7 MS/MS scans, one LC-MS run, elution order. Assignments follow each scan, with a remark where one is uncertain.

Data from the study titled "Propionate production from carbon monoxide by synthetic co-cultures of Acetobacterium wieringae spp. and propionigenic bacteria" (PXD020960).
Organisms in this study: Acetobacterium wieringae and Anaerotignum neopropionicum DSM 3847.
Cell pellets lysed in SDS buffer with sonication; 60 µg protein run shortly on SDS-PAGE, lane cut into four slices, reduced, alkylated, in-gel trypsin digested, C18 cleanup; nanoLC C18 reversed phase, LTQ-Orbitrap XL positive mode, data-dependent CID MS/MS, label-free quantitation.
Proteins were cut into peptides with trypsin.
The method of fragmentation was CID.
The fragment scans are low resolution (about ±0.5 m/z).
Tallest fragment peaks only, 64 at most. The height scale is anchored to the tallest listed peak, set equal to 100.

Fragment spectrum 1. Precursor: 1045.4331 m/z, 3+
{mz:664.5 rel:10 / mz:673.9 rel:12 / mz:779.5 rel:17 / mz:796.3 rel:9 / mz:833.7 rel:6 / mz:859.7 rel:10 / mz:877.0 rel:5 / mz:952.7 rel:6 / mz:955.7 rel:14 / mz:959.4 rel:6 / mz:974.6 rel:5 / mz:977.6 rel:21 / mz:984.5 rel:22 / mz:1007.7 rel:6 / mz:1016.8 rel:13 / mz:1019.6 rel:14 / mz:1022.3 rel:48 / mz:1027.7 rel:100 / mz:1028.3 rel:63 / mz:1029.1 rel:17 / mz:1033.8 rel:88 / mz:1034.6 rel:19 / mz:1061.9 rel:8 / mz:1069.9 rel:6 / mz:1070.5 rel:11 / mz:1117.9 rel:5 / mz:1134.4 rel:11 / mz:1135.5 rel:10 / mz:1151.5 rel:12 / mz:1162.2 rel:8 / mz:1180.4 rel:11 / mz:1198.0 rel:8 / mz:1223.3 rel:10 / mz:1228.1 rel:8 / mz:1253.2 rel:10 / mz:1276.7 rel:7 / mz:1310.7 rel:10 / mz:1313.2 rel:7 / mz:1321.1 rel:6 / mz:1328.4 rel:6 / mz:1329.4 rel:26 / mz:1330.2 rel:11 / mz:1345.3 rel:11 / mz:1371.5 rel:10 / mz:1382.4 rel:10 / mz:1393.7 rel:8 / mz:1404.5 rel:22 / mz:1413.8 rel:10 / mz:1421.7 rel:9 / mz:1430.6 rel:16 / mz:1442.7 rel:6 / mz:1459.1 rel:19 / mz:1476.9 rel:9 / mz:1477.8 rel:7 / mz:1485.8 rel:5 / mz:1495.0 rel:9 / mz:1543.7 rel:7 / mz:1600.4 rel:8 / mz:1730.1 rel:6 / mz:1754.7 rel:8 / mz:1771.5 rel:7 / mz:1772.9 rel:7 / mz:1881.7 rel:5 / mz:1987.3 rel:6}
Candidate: AEGNGPSQNEDNNTDNNGGNTGGSGNNATTGAK (confidence 0.90)
Fragment assignments:
{mz:664.5 rel:10 label:b13++ / mz:673.9 rel:12 label:unknown / mz:779.5 rel:17 label:unknown / mz:796.3 rel:9 label:y18++ / mz:833.7 rel:6 label:y9 / mz:859.7 rel:10 label:unknown / mz:877.0 rel:5 label:unknown / mz:952.7 rel:6 label:y21-H2O++ / mz:955.7 rel:14 label:unknown / mz:959.4 rel:6 label:y11-H2O / mz:974.6 rel:5 label:unknown / mz:977.6 rel:21 label:y11 / mz:984.5 rel:22 label:b10 / mz:1007.7 rel:6 label:unknown / mz:1016.8 rel:13 label:unknown / mz:1019.6 rel:14 label:unknown / mz:1022.3 rel:48 label:unknown / mz:1027.7 rel:100 label:unknown / mz:1028.3 rel:63 label:unknown / mz:1029.1 rel:17 label:unknown / mz:1033.8 rel:88 label:unknown / mz:1034.6 rel:19 label:y12 / mz:1061.9 rel:8 label:unknown / mz:1069.9 rel:6 label:unknown / mz:1070.5 rel:11 label:b22-H2O++ / mz:1117.9 rel:5 label:unknown / mz:1134.4 rel:11 label:unknown / mz:1135.5 rel:10 label:unknown / mz:1151.5 rel:12 label:b24++ / mz:1162.2 rel:8 label:unknown / mz:1180.4 rel:11 label:b25++ / mz:1198.0 rel:8 label:unknown / mz:1223.3 rel:10 label:unknown / mz:1228.1 rel:8 label:b26-H2O++ / mz:1253.2 rel:10 label:unknown / mz:1276.7 rel:7 label:unknown / mz:1310.7 rel:10 label:b13-NH3 / mz:1313.2 rel:7 label:unknown / mz:1321.1 rel:6 label:unknown / mz:1328.4 rel:6 label:unknown / mz:1329.4 rel:26 label:unknown / mz:1330.2 rel:11 label:unknown / mz:1345.3 rel:11 label:unknown / mz:1371.5 rel:10 label:unknown / mz:1382.4 rel:10 label:y29++ / mz:1393.7 rel:8 label:unknown / mz:1404.5 rel:22 label:unknown / mz:1413.8 rel:10 label:unknown / mz:1421.7 rel:9 label:b30-H2O++ / mz:1430.6 rel:16 label:unknown / mz:1442.7 rel:6 label:unknown / mz:1459.1 rel:19 label:unknown / mz:1476.9 rel:9 label:unknown / mz:1477.8 rel:7 label:unknown / mz:1485.8 rel:5 label:b32-H2O++ / mz:1495.0 rel:9 label:b32++ / mz:1543.7 rel:7 label:b15 / mz:1600.4 rel:8 label:unknown / mz:1730.1 rel:6 label:unknown / mz:1754.7 rel:8 label:b17-NH3 / mz:1771.5 rel:7 label:b17 / mz:1772.9 rel:7 label:unknown / mz:1881.7 rel:5 label:unknown / mz:1987.3 rel:6 label:unknown}

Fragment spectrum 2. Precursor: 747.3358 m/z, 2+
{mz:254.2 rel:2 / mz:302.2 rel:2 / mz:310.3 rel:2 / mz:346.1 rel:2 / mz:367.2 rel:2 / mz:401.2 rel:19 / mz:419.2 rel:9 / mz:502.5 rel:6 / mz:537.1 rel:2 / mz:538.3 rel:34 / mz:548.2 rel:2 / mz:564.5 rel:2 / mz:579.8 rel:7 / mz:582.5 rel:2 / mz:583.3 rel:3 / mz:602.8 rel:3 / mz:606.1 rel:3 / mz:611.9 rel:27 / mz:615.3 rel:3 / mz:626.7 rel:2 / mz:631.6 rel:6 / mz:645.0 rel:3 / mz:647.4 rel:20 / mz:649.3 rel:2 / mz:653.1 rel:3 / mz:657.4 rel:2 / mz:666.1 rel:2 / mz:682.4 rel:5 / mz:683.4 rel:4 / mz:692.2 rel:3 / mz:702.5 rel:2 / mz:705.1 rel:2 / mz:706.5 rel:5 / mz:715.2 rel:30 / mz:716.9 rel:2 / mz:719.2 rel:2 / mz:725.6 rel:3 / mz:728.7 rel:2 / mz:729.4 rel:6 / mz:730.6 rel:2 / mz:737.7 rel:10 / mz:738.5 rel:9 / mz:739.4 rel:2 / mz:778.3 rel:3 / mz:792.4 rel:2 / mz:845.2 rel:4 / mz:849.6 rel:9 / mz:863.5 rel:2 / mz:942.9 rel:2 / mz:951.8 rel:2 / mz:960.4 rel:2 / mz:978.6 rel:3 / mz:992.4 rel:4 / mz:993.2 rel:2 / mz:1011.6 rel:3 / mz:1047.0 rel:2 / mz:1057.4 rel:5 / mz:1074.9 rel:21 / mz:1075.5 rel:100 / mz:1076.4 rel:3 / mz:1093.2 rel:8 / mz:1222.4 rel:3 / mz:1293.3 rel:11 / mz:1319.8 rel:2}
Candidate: TVAM[Oxidation]PEAM[Oxidation]ETPER (confidence 0.99)
Fragment assignments:
{mz:254.2 rel:2 label:unknown / mz:302.2 rel:2 label:unknown / mz:310.3 rel:2 label:unknown / mz:346.1 rel:2 label:unknown / mz:367.2 rel:2 label:unknown / mz:401.2 rel:19 label:y3 or b4-H2O / mz:419.2 rel:9 label:b4 / mz:502.5 rel:6 label:y4 / mz:537.1 rel:2 label:unknown / mz:538.3 rel:34 label:y9++ / mz:548.2 rel:2 label:unknown / mz:564.5 rel:2 label:unknown / mz:579.8 rel:7 label:unknown / mz:582.5 rel:2 label:unknown / mz:583.3 rel:3 label:unknown / mz:602.8 rel:3 label:unknown / mz:606.1 rel:3 label:unknown / mz:611.9 rel:27 label:y10++ / mz:615.3 rel:3 label:unknown / mz:626.7 rel:2 label:unknown / mz:631.6 rel:6 label:y5 / mz:645.0 rel:3 label:unknown / mz:647.4 rel:20 label:y11++ / mz:649.3 rel:2 label:unknown / mz:653.1 rel:3 label:unknown / mz:657.4 rel:2 label:unknown / mz:666.1 rel:2 label:unknown / mz:682.4 rel:5 label:unknown / mz:683.4 rel:4 label:unknown / mz:692.2 rel:3 label:unknown / mz:702.5 rel:2 label:unknown / mz:705.1 rel:2 label:unknown / mz:706.5 rel:5 label:unknown / mz:715.2 rel:30 label:unknown / mz:716.9 rel:2 label:unknown / mz:719.2 rel:2 label:unknown / mz:725.6 rel:3 label:unknown / mz:728.7 rel:2 label:unknown / mz:729.4 rel:6 label:unknown / mz:730.6 rel:2 label:unknown / mz:737.7 rel:10 label:unknown / mz:738.5 rel:9 label:prec-H2O++ / mz:739.4 rel:2 label:unknown / mz:778.3 rel:3 label:y6 / mz:792.4 rel:2 label:unknown / mz:845.2 rel:4 label:b8-H2O / mz:849.6 rel:9 label:y7 / mz:863.5 rel:2 label:b8 / mz:942.9 rel:2 label:unknown / mz:951.8 rel:2 label:unknown / mz:960.4 rel:2 label:unknown / mz:978.6 rel:3 label:y8 / mz:992.4 rel:4 label:b9 / mz:993.2 rel:2 label:b9 isotope / mz:1011.6 rel:3 label:unknown / mz:1047.0 rel:2 label:unknown / mz:1057.4 rel:5 label:y9-H2O / mz:1074.9 rel:21 label:unknown / mz:1075.5 rel:100 label:y9 / mz:1076.4 rel:3 label:y9 isotope / mz:1093.2 rel:8 label:unknown / mz:1222.4 rel:3 label:y10 / mz:1293.3 rel:11 label:y11 / mz:1319.8 rel:2 label:unknown}

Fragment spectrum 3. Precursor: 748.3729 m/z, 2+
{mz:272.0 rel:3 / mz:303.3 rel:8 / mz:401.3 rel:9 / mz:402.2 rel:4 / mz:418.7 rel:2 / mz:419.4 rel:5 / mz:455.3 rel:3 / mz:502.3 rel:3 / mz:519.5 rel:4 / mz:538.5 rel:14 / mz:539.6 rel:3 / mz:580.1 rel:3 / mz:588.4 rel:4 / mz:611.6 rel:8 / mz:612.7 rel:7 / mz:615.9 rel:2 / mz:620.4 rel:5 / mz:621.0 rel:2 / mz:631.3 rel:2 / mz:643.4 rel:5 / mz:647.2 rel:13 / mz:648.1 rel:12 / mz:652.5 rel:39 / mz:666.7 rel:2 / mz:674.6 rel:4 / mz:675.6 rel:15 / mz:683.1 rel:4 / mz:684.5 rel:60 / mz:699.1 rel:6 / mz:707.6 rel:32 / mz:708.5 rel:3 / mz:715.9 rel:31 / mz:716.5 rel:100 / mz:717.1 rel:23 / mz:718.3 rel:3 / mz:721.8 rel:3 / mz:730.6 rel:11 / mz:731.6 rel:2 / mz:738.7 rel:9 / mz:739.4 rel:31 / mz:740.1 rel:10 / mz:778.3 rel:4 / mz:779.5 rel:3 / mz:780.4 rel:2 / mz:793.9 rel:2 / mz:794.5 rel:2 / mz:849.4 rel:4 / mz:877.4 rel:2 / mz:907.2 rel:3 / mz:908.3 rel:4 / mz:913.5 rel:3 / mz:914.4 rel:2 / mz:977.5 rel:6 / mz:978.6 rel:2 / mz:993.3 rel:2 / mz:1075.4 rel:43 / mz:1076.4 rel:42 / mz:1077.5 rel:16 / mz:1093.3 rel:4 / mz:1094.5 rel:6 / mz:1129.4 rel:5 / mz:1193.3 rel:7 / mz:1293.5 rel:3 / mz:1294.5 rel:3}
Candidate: unidentified

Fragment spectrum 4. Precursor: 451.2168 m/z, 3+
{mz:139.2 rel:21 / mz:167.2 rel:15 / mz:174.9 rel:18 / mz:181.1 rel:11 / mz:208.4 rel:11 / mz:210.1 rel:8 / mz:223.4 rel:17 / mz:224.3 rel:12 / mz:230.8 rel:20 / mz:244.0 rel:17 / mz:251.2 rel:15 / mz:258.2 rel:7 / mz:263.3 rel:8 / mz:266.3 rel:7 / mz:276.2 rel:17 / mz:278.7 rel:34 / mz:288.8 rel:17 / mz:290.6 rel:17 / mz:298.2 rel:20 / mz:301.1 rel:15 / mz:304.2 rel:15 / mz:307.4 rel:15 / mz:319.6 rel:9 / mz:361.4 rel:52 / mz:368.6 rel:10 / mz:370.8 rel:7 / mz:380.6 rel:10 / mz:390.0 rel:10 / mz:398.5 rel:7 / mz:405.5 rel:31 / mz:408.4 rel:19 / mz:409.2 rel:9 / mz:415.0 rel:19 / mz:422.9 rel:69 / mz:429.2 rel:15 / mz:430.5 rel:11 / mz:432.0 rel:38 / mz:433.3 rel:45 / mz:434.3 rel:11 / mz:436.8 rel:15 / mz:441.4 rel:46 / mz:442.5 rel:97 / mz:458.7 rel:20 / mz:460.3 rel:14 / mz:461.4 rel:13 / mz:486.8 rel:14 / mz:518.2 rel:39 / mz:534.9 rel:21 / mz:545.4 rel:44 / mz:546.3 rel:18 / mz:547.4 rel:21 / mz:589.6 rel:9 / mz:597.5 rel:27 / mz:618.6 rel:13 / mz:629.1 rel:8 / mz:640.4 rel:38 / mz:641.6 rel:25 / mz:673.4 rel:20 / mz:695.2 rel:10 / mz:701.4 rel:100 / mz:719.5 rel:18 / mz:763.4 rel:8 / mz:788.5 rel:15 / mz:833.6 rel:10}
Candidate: KGAM[Oxidation]DMLEVADR (confidence 0.50) / KGAMDM[Oxidation]LEVADR (confidence 0.45)
Localization is not certain.
Fragment assignments, taking the likeliest candidate:
{mz:139.2 rel:21 label:unknown / mz:167.2 rel:15 label:unknown / mz:174.9 rel:18 label:unknown / mz:181.1 rel:11 label:unknown / mz:208.4 rel:11 label:unknown / mz:210.1 rel:8 label:unknown / mz:223.4 rel:17 label:unknown / mz:224.3 rel:12 label:unknown / mz:230.8 rel:20 label:y4++ / mz:244.0 rel:17 label:unknown / mz:251.2 rel:15 label:unknown / mz:258.2 rel:7 label:unknown / mz:263.3 rel:8 label:unknown / mz:266.3 rel:7 label:unknown / mz:276.2 rel:17 label:unknown / mz:278.7 rel:34 label:unknown / mz:288.8 rel:17 label:unknown / mz:290.6 rel:17 label:unknown / mz:298.2 rel:20 label:unknown / mz:301.1 rel:15 label:unknown / mz:304.2 rel:15 label:unknown / mz:307.4 rel:15 label:unknown / mz:319.6 rel:9 label:unknown / mz:361.4 rel:52 label:y3 / mz:368.6 rel:10 label:unknown / mz:370.8 rel:7 label:unknown / mz:380.6 rel:10 label:unknown / mz:390.0 rel:10 label:unknown / mz:398.5 rel:7 label:unknown / mz:405.5 rel:31 label:unknown / mz:408.4 rel:19 label:unknown / mz:409.2 rel:9 label:unknown / mz:415.0 rel:19 label:unknown / mz:422.9 rel:69 label:unknown / mz:429.2 rel:15 label:unknown / mz:430.5 rel:11 label:unknown / mz:432.0 rel:38 label:unknown / mz:433.3 rel:45 label:unknown / mz:434.3 rel:11 label:unknown / mz:436.8 rel:15 label:unknown / mz:441.4 rel:46 label:unknown / mz:442.5 rel:97 label:unknown / mz:458.7 rel:20 label:unknown / mz:460.3 rel:14 label:y4 / mz:461.4 rel:13 label:unknown / mz:486.8 rel:14 label:unknown / mz:518.2 rel:39 label:unknown / mz:534.9 rel:21 label:unknown / mz:545.4 rel:44 label:unknown / mz:546.3 rel:18 label:unknown / mz:547.4 rel:21 label:unknown / mz:589.6 rel:9 label:unknown / mz:597.5 rel:27 label:unknown / mz:618.6 rel:13 label:unknown / mz:629.1 rel:8 label:unknown / mz:640.4 rel:38 label:unknown / mz:641.6 rel:25 label:unknown / mz:673.4 rel:20 label:unknown / mz:695.2 rel:10 label:unknown / mz:701.4 rel:100 label:unknown / mz:719.5 rel:18 label:unknown / mz:763.4 rel:8 label:b7 / mz:788.5 rel:15 label:unknown / mz:833.6 rel:10 label:y7}

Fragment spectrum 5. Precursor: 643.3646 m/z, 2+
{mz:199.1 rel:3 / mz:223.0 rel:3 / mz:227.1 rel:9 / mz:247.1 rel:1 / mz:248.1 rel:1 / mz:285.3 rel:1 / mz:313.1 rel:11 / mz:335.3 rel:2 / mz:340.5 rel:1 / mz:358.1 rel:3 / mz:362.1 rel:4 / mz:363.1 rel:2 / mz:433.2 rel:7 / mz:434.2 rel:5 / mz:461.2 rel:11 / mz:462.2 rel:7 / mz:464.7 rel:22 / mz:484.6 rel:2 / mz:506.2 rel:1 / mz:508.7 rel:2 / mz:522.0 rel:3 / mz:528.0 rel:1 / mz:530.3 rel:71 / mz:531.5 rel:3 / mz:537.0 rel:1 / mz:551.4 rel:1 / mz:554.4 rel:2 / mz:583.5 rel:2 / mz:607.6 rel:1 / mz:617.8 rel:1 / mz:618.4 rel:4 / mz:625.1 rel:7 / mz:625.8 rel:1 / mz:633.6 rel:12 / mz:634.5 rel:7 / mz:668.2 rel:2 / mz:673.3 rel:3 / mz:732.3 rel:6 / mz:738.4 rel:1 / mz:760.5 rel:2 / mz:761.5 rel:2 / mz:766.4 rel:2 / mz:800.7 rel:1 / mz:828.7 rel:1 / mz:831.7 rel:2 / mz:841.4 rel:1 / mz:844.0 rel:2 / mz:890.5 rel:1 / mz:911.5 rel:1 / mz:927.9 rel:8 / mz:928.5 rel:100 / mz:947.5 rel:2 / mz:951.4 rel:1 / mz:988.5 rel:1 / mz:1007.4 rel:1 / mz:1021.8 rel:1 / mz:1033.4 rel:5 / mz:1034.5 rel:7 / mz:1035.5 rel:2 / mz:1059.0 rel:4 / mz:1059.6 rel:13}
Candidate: LLMPVNSPVSTK (confidence 0.99)
Fragment assignments:
{mz:199.1 rel:3 label:a2 / mz:223.0 rel:3 label:unknown / mz:227.1 rel:9 label:b2 / mz:247.1 rel:1 label:unknown / mz:248.1 rel:1 label:unknown / mz:285.3 rel:1 label:unknown / mz:313.1 rel:11 label:unknown / mz:335.3 rel:2 label:y3 / mz:340.5 rel:1 label:unknown / mz:358.1 rel:3 label:b3 / mz:362.1 rel:4 label:unknown / mz:363.1 rel:2 label:unknown / mz:433.2 rel:7 label:unknown / mz:434.2 rel:5 label:unknown / mz:461.2 rel:11 label:unknown / mz:462.2 rel:7 label:unknown / mz:464.7 rel:22 label:y9++ / mz:484.6 rel:2 label:unknown / mz:506.2 rel:1 label:unknown / mz:508.7 rel:2 label:unknown / mz:522.0 rel:3 label:unknown / mz:528.0 rel:1 label:unknown / mz:530.3 rel:71 label:y10++ / mz:531.5 rel:3 label:unknown / mz:537.0 rel:1 label:unknown / mz:551.4 rel:1 label:unknown / mz:554.4 rel:2 label:unknown / mz:583.5 rel:2 label:unknown / mz:607.6 rel:1 label:unknown / mz:617.8 rel:1 label:unknown / mz:618.4 rel:4 label:y6 / mz:625.1 rel:7 label:unknown / mz:625.8 rel:1 label:unknown / mz:633.6 rel:12 label:unknown / mz:634.5 rel:7 label:unknown / mz:668.2 rel:2 label:unknown / mz:673.3 rel:3 label:unknown / mz:732.3 rel:6 label:y7 / mz:738.4 rel:1 label:unknown / mz:760.5 rel:2 label:unknown / mz:761.5 rel:2 label:unknown / mz:766.4 rel:2 label:unknown / mz:800.7 rel:1 label:unknown / mz:828.7 rel:1 label:unknown / mz:831.7 rel:2 label:unknown / mz:841.4 rel:1 label:unknown / mz:844.0 rel:2 label:unknown / mz:890.5 rel:1 label:unknown / mz:911.5 rel:1 label:unknown / mz:927.9 rel:8 label:unknown / mz:928.5 rel:100 label:y9 / mz:947.5 rel:2 label:unknown / mz:951.4 rel:1 label:unknown / mz:988.5 rel:1 label:unknown / mz:1007.4 rel:1 label:unknown / mz:1021.8 rel:1 label:unknown / mz:1033.4 rel:5 label:unknown / mz:1034.5 rel:7 label:unknown / mz:1035.5 rel:2 label:unknown / mz:1059.0 rel:4 label:unknown / mz:1059.6 rel:13 label:y10}

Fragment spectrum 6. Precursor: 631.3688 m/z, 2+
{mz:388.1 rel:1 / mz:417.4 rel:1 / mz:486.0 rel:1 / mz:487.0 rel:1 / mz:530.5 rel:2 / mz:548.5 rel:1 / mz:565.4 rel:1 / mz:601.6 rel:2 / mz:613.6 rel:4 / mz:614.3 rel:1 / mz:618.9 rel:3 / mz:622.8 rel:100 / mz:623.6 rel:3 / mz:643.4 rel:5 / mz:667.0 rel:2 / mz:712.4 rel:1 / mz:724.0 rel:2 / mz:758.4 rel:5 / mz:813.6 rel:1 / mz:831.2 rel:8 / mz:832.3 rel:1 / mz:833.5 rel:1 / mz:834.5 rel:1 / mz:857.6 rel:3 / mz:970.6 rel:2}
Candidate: QYLVDLLNKR (confidence 0.99)
Fragment assignments:
{mz:388.1 rel:1 label:unknown / mz:417.4 rel:1 label:unknown / mz:486.0 rel:1 label:unknown / mz:487.0 rel:1 label:unknown / mz:530.5 rel:2 label:unknown / mz:548.5 rel:1 label:unknown / mz:565.4 rel:1 label:unknown / mz:601.6 rel:2 label:unknown / mz:613.6 rel:4 label:unknown / mz:614.3 rel:1 label:unknown / mz:618.9 rel:3 label:unknown / mz:622.8 rel:100 label:prec-H2O++ / mz:623.6 rel:3 label:unknown / mz:643.4 rel:5 label:y5 / mz:667.0 rel:2 label:unknown / mz:712.4 rel:1 label:unknown / mz:724.0 rel:2 label:unknown / mz:758.4 rel:5 label:y6 / mz:813.6 rel:1 label:unknown / mz:831.2 rel:8 label:unknown / mz:832.3 rel:1 label:unknown / mz:833.5 rel:1 label:unknown / mz:834.5 rel:1 label:unknown / mz:857.6 rel:3 label:y7 / mz:970.6 rel:2 label:unknown}

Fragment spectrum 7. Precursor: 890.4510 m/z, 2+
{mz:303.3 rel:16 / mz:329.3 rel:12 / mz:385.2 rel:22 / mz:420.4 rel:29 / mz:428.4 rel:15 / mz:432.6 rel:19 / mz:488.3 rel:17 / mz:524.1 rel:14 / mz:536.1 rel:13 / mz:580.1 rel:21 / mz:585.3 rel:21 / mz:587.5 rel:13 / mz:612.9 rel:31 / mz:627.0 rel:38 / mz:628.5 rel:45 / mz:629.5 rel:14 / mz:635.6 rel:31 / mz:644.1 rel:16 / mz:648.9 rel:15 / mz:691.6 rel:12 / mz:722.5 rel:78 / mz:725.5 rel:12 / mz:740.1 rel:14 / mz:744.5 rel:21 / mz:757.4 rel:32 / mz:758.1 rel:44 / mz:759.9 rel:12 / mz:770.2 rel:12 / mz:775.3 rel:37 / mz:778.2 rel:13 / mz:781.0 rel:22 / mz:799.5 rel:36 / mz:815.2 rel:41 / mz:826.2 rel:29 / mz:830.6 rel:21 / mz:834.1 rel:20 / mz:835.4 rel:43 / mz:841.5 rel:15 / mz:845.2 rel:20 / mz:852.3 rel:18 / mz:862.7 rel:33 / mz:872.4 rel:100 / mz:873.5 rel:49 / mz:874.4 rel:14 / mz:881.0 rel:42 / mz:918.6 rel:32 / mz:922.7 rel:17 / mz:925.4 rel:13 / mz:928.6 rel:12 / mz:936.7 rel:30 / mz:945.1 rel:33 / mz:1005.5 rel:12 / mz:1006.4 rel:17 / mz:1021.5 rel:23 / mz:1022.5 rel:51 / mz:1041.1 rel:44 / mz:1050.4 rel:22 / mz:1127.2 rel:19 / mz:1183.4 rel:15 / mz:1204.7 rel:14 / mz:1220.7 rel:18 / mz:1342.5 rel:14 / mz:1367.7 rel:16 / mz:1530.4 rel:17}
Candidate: VASIDMLNTISSGASTGR (confidence 0.90)
Fragment assignments:
{mz:303.3 rel:16 label:unknown / mz:329.3 rel:12 label:unknown / mz:385.2 rel:22 label:unknown / mz:420.4 rel:29 label:y4 / mz:428.4 rel:15 label:unknown / mz:432.6 rel:19 label:unknown / mz:488.3 rel:17 label:unknown / mz:524.1 rel:14 label:unknown / mz:536.1 rel:13 label:unknown / mz:580.1 rel:21 label:unknown / mz:585.3 rel:21 label:unknown / mz:587.5 rel:13 label:unknown / mz:612.9 rel:31 label:unknown / mz:627.0 rel:38 label:unknown / mz:628.5 rel:45 label:unknown / mz:629.5 rel:14 label:unknown / mz:635.6 rel:31 label:y7 / mz:644.1 rel:16 label:unknown / mz:648.9 rel:15 label:unknown / mz:691.6 rel:12 label:unknown / mz:722.5 rel:78 label:y8 / mz:725.5 rel:12 label:unknown / mz:740.1 rel:14 label:unknown / mz:744.5 rel:21 label:unknown / mz:757.4 rel:32 label:unknown / mz:758.1 rel:44 label:unknown / mz:759.9 rel:12 label:unknown / mz:770.2 rel:12 label:unknown / mz:775.3 rel:37 label:unknown / mz:778.2 rel:13 label:unknown / mz:781.0 rel:22 label:unknown / mz:799.5 rel:36 label:unknown / mz:815.2 rel:41 label:unknown / mz:826.2 rel:29 label:unknown / mz:830.6 rel:21 label:unknown / mz:834.1 rel:20 label:unknown / mz:835.4 rel:43 label:y9 / mz:841.5 rel:15 label:unknown / mz:845.2 rel:20 label:unknown / mz:852.3 rel:18 label:unknown / mz:862.7 rel:33 label:unknown / mz:872.4 rel:100 label:unknown / mz:873.5 rel:49 label:unknown / mz:874.4 rel:14 label:unknown / mz:881.0 rel:42 label:prec-H2O++ / mz:918.6 rel:32 label:unknown / mz:922.7 rel:17 label:unknown / mz:925.4 rel:13 label:unknown / mz:928.6 rel:12 label:b9-NH3 / mz:936.7 rel:30 label:y10 / mz:945.1 rel:33 label:unknown / mz:1005.5 rel:12 label:unknown / mz:1006.4 rel:17 label:unknown / mz:1021.5 rel:23 label:unknown / mz:1022.5 rel:51 label:unknown / mz:1041.1 rel:44 label:unknown / mz:1050.4 rel:22 label:y11 / mz:1127.2 rel:19 label:unknown / mz:1183.4 rel:15 label:unknown / mz:1204.7 rel:14 label:unknown / mz:1220.7 rel:18 label:unknown / mz:1342.5 rel:14 label:unknown / mz:1367.7 rel:16 label:unknown / mz:1530.4 rel:17 label:unknown}